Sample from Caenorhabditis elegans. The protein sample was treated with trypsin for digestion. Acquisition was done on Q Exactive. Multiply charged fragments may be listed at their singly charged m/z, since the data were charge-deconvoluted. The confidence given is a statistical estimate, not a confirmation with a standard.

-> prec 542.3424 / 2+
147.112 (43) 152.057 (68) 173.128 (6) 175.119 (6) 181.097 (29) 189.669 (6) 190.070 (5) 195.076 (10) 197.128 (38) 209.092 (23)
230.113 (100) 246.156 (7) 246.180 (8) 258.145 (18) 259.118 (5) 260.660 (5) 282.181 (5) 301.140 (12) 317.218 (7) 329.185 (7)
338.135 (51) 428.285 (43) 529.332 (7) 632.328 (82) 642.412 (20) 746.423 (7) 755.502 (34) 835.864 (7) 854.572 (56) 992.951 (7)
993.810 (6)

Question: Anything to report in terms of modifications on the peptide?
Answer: No, nothing to report.

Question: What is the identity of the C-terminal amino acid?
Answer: Lysine [K].

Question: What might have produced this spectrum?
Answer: TQVLITPAIK, probability 0.99

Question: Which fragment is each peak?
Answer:
147.112: y1
230.113: b2
282.181: int. PAI
329.185: b3
428.285: y4
529.332: y5
642.412: y6
755.502: y7
854.572: y8